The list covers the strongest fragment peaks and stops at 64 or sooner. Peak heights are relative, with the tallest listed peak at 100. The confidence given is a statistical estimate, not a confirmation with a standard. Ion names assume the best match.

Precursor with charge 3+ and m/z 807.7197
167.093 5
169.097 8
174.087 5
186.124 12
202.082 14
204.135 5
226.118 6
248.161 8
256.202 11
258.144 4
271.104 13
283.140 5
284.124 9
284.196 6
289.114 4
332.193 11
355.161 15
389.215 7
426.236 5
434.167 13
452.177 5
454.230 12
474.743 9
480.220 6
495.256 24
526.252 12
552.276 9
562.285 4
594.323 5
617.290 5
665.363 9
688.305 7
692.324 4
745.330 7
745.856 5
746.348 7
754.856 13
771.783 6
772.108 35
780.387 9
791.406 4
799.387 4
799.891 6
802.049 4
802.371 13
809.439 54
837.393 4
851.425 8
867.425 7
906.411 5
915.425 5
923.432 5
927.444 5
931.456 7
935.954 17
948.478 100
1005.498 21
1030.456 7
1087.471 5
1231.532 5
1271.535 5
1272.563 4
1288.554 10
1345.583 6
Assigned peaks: 169.097: int. PA, 174.087: a2, 202.082: b2, 258.144: y2-NH3, 271.104: b3-H2O, 284.124: int. PAD, 289.114: b3, 332.193: y3, 355.161: int. PADA, 434.167: b4-H2O, 452.177: b4, 454.230: int. PADAV, 474.743: y9^2, 495.256: y4, 594.323: y5, 617.290: int. PADAVY, 665.363: y6, 688.305: b6, 745.330: b7, 780.387: y7, 802.049: prec-NH3^3, 851.425: y8, 867.425: y17^2, 915.425: b9, 927.444: y18-NH3^2, 931.456: y9-NH3, 935.954: y18^2, 948.478: y9, 1030.456: b10, 1231.532: b12, 1271.535: b13-NH3, 1288.554: b13
Hits: {"NSSYVHGGLDSNGK[+57.0215]PADAVYGQK": 0.70, "something else": 0.30}
Observed mass: 2420.137 Da

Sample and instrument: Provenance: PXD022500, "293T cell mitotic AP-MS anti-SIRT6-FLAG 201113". The sample originates from Homo sapiens. Conditions of this sample: strain: HEK293T; material: cells; treatment: paclitaxel (mitotic arrest); time: mitosis; medium: DMEM with 10% fetal bovine serum; extract: anti-FLAG immunoprecipitation, in-gel digest. The protease used was trypsin. Data were collected with HCD fragmentation on Q Exactive HF.